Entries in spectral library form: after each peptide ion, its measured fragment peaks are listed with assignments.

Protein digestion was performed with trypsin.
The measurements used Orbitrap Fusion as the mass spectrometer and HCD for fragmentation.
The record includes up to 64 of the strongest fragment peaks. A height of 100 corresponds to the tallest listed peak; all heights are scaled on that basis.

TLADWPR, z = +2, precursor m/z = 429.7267
187.1438,100 "a2"
185.1645,66
644.3141,47 "y5"
169.0969,36
458.2505,31 "y3"
141.1021,25
175.1187,22 "y1"
215.1388,21 "b2"
700.3612,20
143.1177,19
304.1613,16
799.4295,16
213.1596,15
323.1780,15
546.2881,15
323.8469,15
323.5124,14
159.0916,13 "imm. W"
136.0756,13
485.2670,13
120.0806,12
484.2635,12
435.7376,12
801.4357,11
235.1438,11
169.1333,10
255.1451,10 "y2-NH3"
268.1654,10 "b3-H2O"
133.0606,9
110.0712,9
101.0709,9
129.1022,9
272.1716,9 "y2"
157.1333,8
612.2979,8
573.2771,8 "y4"
171.1126,8
189.1230,7
339.2022,7
147.1125,7
394.2447,6
433.2038,6
400.2181,6
350.6844,6
132.1018,6
385.2133,5
254.1678,5
197.1282,5 "b2-H2O"
556.2715,5
513.3135,5
205.0970,5
470.2661,5
660.3452,4
542.2717,4
104.0528,4
301.1294,4
308.1715,4
185.1283,4
170.0599,4
280.1653,4
199.1803,4
422.2389,4
351.2026,4
298.0967,4
P(correct): 99%

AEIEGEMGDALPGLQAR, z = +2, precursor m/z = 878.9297
641.3727,100 "y6"
201.0867,40 "b2"
999.5472,39 "y10 2nd isotope"
998.5433,35 "y10 isotope"
997.5410,33 "y10"
1130.5863,30 "y11 2nd isotope"
1065.5281,29
1129.5839,27 "y11 isotope"
1064.5261,26
1316.6512,25 "y13 2nd isotope"
1128.5791,22 "y11"
299.1711,21 "int GLQ"
825.4930,20 "y8"
1315.6493,19 "y13 isotope"
1063.5216,17
314.1708,17 "b3"
175.1187,16 "y1"
1314.6467,15 "y13"
243.1336,14
754.4560,14 "y7"
233.0951,13
1062.5181,12
882.4380,12
374.2144,11 "y3"
316.1137,10 "int EGE"
249.1595,10
173.0919,10 "a2"
1209.6233,9
1444.6912,9
300.1551,9 "int IEG"
215.1388,9
942.5260,8 "y9 2nd isotope"
302.0981,8
941.5226,8 "y9 isotope"
332.1635,8
629.2770,8 "b6"
940.5184,8 "y9"
298.1030,7 "int EGE-H2O"
187.0710,7
246.1559,7 "y2"
171.1126,7
1208.6222,7
1260.6307,6
1259.6277,6
1346.7445,6
1258.6246,6
143.1176,6
234.1234,6
624.3466,6 "y6-NH3"
1134.5712,6
516.1931,6
949.5150,6
348.1871,6
242.1499,6
369.1403,5
948.5093,5
205.1002,5
1345.7373,5
947.5129,5
631.2830,5
277.1543,5
1207.6284,5
387.1510,5
1443.6871,5 "y14"
P(correct): 99%

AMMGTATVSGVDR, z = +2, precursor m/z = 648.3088
646.3399,100
175.0896,85 "a2"
759.3966,82
216.0974,72
203.0845,70 "b2"
962.4848,66 "y10"
533.2665,50 "y5"
733.3812,49 "y7"
804.4177,42 "y8"
127.0864,39
1095.5295,38 "y11 2nd isotope"
1094.5265,36 "y11 isotope"
204.1338,36
1093.5233,36 "y11"
173.1281,33
175.1185,32 "y1"
1075.5022,32
258.1078,31
591.2714,28
120.0806,28
136.0754,28
873.4396,28
976.4303,27
704.3546,25
265.1177,25
129.1021,25
632.3337,24 "y6"
448.2139,24
446.2350,21 "y4"
315.1653,21
147.1124,19
906.4666,18 "y9 isotope"
835.4634,18
219.1118,17
218.1040,17
905.4636,17 "y9"
837.4701,16
207.1123,16
201.1230,15
181.0602,15
539.2651,14
1091.5175,14
349.1497,14
487.7686,14
486.7659,14
1090.5150,14
189.0864,13
944.4752,13 "y10-H2O"
1002.5079,13
538.2616,13 "y11-H2O 2+"
975.4252,13
157.1332,12
932.4822,11
332.1922,11
1108.5366,11
161.0918,11
173.4521,11
847.4056,11
186.0869,11
946.4806,11
537.2876,10
285.1341,10
637.8345,10
1004.5195,10
P(correct): 99%

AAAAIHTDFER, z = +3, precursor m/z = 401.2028
136.0756,100
115.0866,96 "a2"
145.0969,90
110.0713,83 "imm. H"
175.1188,83 "y1"
244.1654,71
571.3193,63
199.1803,60
129.1022,59
143.0813,57 "b2"
667.3041,55 "y5"
217.1367,47
120.0807,44 "imm. F"
147.1126,42
804.3621,41 "y6"
471.2670,36
338.1820,34
393.6799,31 "y6-H2O 2+"
173.0919,31
451.2289,29 "y3"
159.0763,28
214.1184,25 "b3"
244.0926,24
186.1235,22 "a3"
625.3273,21
172.1153,21
130.0862,20
318.1771,19
451.2663,19
237.1344,19
258.1565,19
229.1181,19
454.2401,18
624.3252,18
499.2984,17
357.2245,16
233.1648,16
157.1334,16
156.0767,16
260.1968,16
659.3289,15
201.1870,15
187.0711,15
498.2657,14
166.0610,14
169.0970,13
684.4034,13
375.2056,13
227.1752,13
740.4660,12
158.0922,12 "y1-NH3"
566.2567,12 "y4"
251.1501,12
187.1438,12
201.1233,12
706.3892,11
226.1548,11
482.2307,11
500.2784,11
183.1126,11
173.1284,11
367.2073,10
241.1296,10
215.1388,10
P(correct): 99%